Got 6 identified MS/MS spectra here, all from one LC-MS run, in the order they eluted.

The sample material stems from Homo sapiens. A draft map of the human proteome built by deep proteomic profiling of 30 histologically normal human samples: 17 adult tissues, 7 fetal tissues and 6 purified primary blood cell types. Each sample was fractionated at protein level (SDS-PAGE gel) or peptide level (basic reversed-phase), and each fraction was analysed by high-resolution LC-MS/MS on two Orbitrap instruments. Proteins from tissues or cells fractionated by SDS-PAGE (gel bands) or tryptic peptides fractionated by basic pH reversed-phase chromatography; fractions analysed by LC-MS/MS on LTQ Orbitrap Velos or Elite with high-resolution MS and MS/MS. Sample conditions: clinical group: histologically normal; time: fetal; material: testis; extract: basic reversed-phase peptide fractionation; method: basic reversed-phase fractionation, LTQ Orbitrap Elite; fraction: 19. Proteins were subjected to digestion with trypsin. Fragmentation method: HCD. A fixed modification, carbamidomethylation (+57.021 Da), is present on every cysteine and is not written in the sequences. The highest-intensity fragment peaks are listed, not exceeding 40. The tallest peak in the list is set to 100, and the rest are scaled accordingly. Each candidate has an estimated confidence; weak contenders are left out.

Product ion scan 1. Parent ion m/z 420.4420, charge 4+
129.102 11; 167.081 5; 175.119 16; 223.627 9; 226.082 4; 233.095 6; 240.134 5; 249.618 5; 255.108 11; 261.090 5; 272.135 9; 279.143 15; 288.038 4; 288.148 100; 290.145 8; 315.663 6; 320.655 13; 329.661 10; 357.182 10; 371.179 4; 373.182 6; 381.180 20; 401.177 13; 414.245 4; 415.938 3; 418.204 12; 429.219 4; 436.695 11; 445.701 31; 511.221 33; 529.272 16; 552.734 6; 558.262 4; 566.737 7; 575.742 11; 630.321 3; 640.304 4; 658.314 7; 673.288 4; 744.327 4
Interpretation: DREKEMEADERDR
P(correct): 99%
Protein: RNA-binding protein 25 (RBM25, P49756)
Peaks accounted for: 175.119 = y1; 223.627 = y3(2+); 233.095 = internal EM-CO; 255.108 = b2-NH3; 261.090 = internal EM; 272.135 = b2; 279.143 = y4-H2O(2+); 288.148 = y4(2+); 290.145 = y2; 320.655 = b5-H2O(2+); 329.661 = b5(2+); 373.182 = a3; 381.180 = y6(2+); 401.177 = b3; 414.245 = internal REK; 415.938 = parent-H2O(4+); 429.219 = y3-NH3; 436.695 = y7-H2O(2+); 445.701 = y7(2+); 511.221 = y8(2+); 529.272 = b4; 552.734 = b9(2+); 558.262 = y4-NH3; 566.737 = y9-H2O(2+); 575.742 = y9(2+); 630.321 = a5; 640.304 = b5-H2O; 658.314 = b5; 673.288 = y5-NH3; 744.327 = y6-NH3

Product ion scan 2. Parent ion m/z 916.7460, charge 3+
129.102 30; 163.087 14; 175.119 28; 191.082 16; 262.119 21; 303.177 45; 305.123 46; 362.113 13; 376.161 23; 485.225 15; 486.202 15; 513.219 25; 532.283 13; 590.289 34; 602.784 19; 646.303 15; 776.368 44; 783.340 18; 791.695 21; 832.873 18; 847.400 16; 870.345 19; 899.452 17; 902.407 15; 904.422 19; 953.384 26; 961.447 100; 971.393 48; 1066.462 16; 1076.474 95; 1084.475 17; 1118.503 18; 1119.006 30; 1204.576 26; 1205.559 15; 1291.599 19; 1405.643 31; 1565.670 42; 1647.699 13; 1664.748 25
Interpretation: (+43.01)-FNAHGDANTIVCNSKDGGAWGTEQR
P(correct): 99%
Protein: Galectin-1 (LGALS1, P09382)
Peaks accounted for: 163.087 = a1; 175.119 = y1; 191.082 = b1; 303.177 = y2; 305.123 = b2; 362.113 = internal CNS; 376.161 = b3; 485.225 = a4; 486.202 = b9(2+); 513.219 = b4; 590.289 = y5; 602.784 = y11(2+); 646.303 = y12(2+); 776.368 = y6; 783.340 = y14(2+); 791.695 = y22(3+); 832.873 = y15(2+); 847.400 = y7; 870.345 = b8; 904.422 = y8; 953.384 = b9-H2O; 961.447 = y9; 971.393 = b9; 1066.462 = b10-H2O; 1076.474 = y10; 1084.475 = b10; 1118.503 = y21(2+); 1119.006 = y21(2+) 13C; 1204.576 = y11; 1291.599 = y12; 1405.643 = y13; 1565.670 = y14; 1647.699 = y15-NH3; 1664.748 = y15

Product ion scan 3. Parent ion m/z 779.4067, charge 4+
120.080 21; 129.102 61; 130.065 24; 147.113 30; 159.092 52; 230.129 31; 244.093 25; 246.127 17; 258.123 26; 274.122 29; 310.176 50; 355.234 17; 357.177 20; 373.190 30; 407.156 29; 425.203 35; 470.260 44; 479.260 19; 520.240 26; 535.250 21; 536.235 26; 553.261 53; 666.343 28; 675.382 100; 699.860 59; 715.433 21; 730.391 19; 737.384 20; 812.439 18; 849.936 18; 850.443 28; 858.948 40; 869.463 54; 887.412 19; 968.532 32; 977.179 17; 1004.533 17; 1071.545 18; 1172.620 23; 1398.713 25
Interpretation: WAEKLDRLTSTATKDPEGFVGHPVNAFK
P(correct): 90%
Protein: Prolyl 4-hydroxylase subunit alpha-1 (P4HA1, P13674)
Peaks accounted for: 120.080 = imm(F); 129.102 = y1-H2O; 147.113 = y1; 159.092 = imm(W); 230.129 = a2; 258.123 = b2; 479.260 = y4; 675.382 = y6; 699.860 = y13(2+); 737.384 = b13(2+); 812.439 = y7; 849.936 = b15-H2O(2+); 850.443 = b15-H2O(2+) 13C; 858.948 = b15(2+); 869.463 = y8; 968.532 = y9; 1172.620 = y11; 1398.713 = y13

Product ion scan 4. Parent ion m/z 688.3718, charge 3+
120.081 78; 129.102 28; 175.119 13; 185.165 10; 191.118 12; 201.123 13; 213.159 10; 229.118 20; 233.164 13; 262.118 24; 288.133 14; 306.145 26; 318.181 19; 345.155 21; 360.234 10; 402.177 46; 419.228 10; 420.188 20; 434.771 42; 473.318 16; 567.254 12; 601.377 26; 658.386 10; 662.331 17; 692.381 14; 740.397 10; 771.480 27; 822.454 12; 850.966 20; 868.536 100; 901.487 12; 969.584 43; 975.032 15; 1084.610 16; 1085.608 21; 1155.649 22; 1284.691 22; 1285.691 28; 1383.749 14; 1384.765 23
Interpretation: (+43.01)-AFTGFIVEADTPGIQIGRK
P(correct): 99%
Protein: Medium-chain specific acyl-CoA dehydrogenase, mitochondrial (ACADM, P11310)
Peaks accounted for: 120.081 = imm(F); 129.102 = y1-H2O; 185.165 = internal IV-CO; 201.123 = internal VE-CO; 213.159 = internal IV; 229.118 = internal VE; 262.118 = b2; 288.133 = internal FTG-H2O; 306.145 = internal FTG; 318.181 = internal GFI; 345.155 = b3-H2O; 360.234 = y3; 402.177 = b4-H2O; 419.228 = internal TGFI; 420.188 = b4; 434.771 = y8(2+); 473.318 = y4; 567.254 = b5; 601.377 = y5; 662.331 = b6-H2O; 692.381 = y13(2+); 771.480 = y7; 822.454 = y15(2+); 850.966 = y16(2+); 868.536 = y8; 901.487 = y17(2+); 969.584 = y9; 975.032 = y18(2+); 1084.610 = y10; 1085.608 = y10 13C; 1155.649 = y11; 1284.691 = y12; 1285.691 = y12 13C; 1383.749 = y13

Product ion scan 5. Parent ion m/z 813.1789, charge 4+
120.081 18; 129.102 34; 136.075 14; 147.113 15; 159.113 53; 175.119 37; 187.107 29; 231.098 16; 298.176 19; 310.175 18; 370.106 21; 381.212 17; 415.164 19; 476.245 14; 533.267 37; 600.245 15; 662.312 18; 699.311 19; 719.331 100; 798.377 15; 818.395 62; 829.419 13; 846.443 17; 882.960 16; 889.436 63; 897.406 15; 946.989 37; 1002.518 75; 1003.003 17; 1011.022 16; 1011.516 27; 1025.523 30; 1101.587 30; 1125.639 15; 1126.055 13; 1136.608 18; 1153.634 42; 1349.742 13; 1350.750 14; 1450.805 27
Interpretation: QGLYDRLPPLPVTPGMEGAGVVIAVGEGVSDR
P(correct): 90%
Protein: Synaptic vesicle membrane protein VAT-1 homolog (VAT1, Q99536)
Peaks accounted for: 136.075 = imm(Y); 159.113 = internal VS-CO; 175.119 = y1; 187.107 = internal VS; 298.176 = internal PVT; 415.164 = internal PGME; 476.245 = y4; 533.267 = y5; 662.312 = y6; 719.331 = y7; 818.395 = y8; 829.419 = b7-NH3; 846.443 = b7; 889.436 = y9; 1002.518 = y10; 1025.523 = b20(2+); 1101.587 = y11; 1125.639 = a10; 1136.608 = b10-NH3; 1153.634 = b10; 1450.805 = b13

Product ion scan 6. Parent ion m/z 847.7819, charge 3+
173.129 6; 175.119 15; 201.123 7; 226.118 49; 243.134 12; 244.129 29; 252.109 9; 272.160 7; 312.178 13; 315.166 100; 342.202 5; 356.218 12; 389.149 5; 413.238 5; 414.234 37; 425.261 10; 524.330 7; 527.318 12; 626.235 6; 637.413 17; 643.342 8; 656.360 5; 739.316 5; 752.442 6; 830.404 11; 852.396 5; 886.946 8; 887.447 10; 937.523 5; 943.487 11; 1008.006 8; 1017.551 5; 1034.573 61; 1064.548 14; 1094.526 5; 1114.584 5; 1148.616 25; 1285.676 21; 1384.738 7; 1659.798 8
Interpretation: (+43.01)-SIAVLELICDVHNPGQDLVIHR
P(correct): 99%
Protein: General transcription factor 3C polypeptide 4 (GTF3C4, Q9UKN8)
Peaks accounted for: 175.119 = y1; 226.118 = b2-H2O; 243.134 = internal LE; 244.129 = b2; 252.109 = internal HN; 312.178 = y2; 315.166 = b3; 342.202 = internal VLE; 356.218 = internal LEL; 389.149 = internal ICD; 413.238 = internal AVLE; 414.234 = b4; 425.261 = y3; 524.330 = y4; 527.318 = b5; 637.413 = y5; 643.342 = y11(2+); 656.360 = b6; 752.442 = y6; 830.404 = y14(2+); 886.946 = y15(2+); 887.447 = y15(2+) 13C; 937.523 = y8; 943.487 = y16(2+); 1008.006 = y17(2+); 1017.551 = y9-NH3; 1034.573 = y9; 1064.548 = y18(2+); 1148.616 = y10; 1285.676 = y11; 1384.738 = y12; 1659.798 = y14